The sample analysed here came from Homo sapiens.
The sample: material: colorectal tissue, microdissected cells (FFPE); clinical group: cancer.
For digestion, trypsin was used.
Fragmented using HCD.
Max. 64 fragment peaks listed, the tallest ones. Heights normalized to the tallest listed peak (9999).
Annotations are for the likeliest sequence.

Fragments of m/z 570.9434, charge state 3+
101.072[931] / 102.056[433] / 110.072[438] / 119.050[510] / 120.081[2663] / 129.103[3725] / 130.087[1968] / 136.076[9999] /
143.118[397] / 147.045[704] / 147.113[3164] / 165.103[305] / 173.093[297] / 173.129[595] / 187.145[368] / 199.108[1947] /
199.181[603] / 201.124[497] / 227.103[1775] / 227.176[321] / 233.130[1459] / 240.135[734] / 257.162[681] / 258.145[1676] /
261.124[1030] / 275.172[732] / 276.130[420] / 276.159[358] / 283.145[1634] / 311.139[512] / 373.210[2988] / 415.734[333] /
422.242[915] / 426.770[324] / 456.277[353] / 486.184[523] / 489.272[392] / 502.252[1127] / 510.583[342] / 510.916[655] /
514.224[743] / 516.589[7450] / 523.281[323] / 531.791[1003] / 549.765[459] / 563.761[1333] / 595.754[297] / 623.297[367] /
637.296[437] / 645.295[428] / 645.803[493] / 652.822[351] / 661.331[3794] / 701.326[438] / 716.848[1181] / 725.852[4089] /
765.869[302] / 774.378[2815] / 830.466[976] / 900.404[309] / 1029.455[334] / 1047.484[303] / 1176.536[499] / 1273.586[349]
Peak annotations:
y1 147.11
y2 275.17
y3 422.24
y8 2+ 531.79
y11 2+ 661.33
y12 2+ 725.85
y13 2+ 774.38
y13 3+ 516.59
b2 261.12
b10 2+ 595.75
b11 2+ 645.30
y1-H2O 129.10
y1-NH3 130.09
y2-H2O 257.16
y2-NH3 258.15
y8-NH3 2+ 523.28
y11-NH3 2+ 652.82
y12-H2O 2+ 716.85
y13-NH3 2+ 765.87
a2 233.13
internal PE-CO 199.11
internal PE 227.10
internal PEGSD 486.18
imm. Q 101.07
imm. E 102.06
imm. F 120.08
imm. Y 136.08
b11 2+ M+1 645.80
Leading candidate: YPEGSDQERQVFQK
Assignment confidence: 99%
Next best: none close
Modifications: none
Formula: C74H111N21O26
Calculated mass: 1709.8009 Da
Explained intensity: 72%
Cleavages seen: 8 of 13
Taxon: Homo sapiens
Residues whose order the peaks leave open: G4-D6, Q7-Q10